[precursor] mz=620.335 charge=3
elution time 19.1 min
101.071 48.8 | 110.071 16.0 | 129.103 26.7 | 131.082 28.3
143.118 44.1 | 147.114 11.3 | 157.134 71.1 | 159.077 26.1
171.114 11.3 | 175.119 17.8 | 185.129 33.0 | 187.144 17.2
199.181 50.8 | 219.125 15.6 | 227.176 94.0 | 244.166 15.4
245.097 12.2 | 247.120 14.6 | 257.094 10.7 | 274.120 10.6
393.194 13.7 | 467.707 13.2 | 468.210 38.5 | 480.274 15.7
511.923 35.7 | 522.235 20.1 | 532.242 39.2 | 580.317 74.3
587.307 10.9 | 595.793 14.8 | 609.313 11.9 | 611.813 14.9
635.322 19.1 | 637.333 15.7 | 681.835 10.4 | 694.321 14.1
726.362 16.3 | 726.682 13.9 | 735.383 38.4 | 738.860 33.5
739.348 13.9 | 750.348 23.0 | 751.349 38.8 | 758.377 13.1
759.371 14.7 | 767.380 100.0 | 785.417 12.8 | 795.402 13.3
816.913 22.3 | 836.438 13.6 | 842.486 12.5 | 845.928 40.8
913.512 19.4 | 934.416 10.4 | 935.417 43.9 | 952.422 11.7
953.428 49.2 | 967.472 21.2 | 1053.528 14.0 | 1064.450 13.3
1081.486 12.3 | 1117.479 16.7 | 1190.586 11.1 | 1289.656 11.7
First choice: ILVPM[Oxidation]EDEVEIKDGKK
Assignment confidence: good, 90%
Mods: oxidation on M5; Matched intensity: 25%; Measured neutral mass: 1857.983 Da
Matched peaks: y13^2 at 767.38 | b2 at 227.18 | a2 at 199.18 | y13-64^2 at 735.38 | y13^3 at 511.92 | y1-18 at 129.10 | y14^2 at 816.91 | y13-18^2 at 758.38 | y11 at 1289.66 | y1 at 147.11

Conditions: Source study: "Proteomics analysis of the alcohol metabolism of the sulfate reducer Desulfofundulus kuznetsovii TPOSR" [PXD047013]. The biological material was derived from Desulfofundulus sp. TPOSR. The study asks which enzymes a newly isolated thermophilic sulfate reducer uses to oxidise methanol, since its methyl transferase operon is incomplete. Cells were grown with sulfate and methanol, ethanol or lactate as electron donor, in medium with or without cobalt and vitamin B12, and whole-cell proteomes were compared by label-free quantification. Recorded for this sample: strain: TPOSR (DSM 110707); genome: GCF_011393055.1; material: cells; treatment: lactate (20 mM) as electron donor; time: mid-exponential phase. Enzyme used for proteolysis: trypsin. For these measurements the instrument was Orbitrap Exploris 480 and fragmentation was done by HCD.